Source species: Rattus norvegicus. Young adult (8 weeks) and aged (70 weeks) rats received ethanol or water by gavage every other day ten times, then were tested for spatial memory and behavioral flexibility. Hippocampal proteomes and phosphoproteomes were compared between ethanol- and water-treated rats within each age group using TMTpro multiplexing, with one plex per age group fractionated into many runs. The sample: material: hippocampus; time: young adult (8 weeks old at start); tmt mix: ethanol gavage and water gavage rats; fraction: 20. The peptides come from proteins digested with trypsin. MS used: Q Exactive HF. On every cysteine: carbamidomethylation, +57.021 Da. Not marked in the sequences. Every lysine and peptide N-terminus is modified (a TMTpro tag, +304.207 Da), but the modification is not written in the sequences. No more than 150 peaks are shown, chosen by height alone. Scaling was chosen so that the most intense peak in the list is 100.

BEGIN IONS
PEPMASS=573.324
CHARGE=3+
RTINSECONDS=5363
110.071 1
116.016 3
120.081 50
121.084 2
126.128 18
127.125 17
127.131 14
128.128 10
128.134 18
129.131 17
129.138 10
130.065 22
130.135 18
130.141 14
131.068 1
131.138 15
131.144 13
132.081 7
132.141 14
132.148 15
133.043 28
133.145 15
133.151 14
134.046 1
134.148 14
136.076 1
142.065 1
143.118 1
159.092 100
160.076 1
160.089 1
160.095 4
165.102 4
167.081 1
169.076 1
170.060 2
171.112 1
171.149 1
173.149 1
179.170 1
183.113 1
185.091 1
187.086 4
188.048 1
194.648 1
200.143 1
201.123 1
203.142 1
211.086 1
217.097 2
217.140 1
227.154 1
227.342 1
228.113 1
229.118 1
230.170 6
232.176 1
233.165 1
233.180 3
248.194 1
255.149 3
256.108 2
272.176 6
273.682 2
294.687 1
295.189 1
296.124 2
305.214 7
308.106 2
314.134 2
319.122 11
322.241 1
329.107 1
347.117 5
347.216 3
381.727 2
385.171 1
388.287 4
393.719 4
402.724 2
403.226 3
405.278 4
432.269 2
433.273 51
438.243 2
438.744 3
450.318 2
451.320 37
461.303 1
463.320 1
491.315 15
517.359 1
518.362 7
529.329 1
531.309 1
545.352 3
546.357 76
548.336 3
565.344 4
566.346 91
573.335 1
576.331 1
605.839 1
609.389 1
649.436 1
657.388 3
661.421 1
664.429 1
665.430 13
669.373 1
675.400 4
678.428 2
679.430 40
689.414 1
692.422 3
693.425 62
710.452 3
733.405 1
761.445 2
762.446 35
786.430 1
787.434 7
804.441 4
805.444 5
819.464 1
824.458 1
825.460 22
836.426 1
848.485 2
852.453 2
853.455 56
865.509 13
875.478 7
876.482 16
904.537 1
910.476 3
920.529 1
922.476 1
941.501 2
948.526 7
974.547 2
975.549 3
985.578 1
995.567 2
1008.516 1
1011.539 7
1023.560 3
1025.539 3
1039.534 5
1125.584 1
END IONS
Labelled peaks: 451.320 y1 +K | 566.346 y2 +D | 679.430 y3 +I | 865.509 y4 +W | 1025.539 y5 +C | 433.273 b1 +Q | 546.357 b2 +L | 693.425 b3 +F | 853.455 b4 +C | 1039.534 b5 +W | 548.336 y2-H2O | 661.421 y3-H2O | 848.485 y4-NH3 | 1008.516 y5-NH3 | 529.329 b2-NH3 | 836.426 b4-NH3 | 405.278 a1 | 518.362 a2 | 665.430 a3 | 825.460 a4 | 1011.539 a5 | 201.123 int ID-CO | 229.118 int ID | 308.106 int FC | 319.122 int CW-CO | 347.117 int CW | 120.081 immonium F | 133.043 immonium C(cam) | 159.092 immonium W | 305.214 intact tag | 126.128 reporter | 127.125 reporter | 127.131 reporter | 128.128 reporter | 128.134 reporter | 129.131 reporter | 129.138 reporter | 130.135 reporter | 130.141 reporter | 131.138 reporter | 131.144 reporter | 132.141 reporter | 132.148 reporter | 133.145 reporter | 133.151 reporter | 134.148 reporter | 121.084 immonium F iso1 | 134.046 immonium C(cam) iso1 | 160.095 immonium W iso1
Best candidate: QLFCWIDK
How sure: 0.50
Other contenders: QLFCWLDK (prob. 0.50)
Observed mass: 1716.950 Da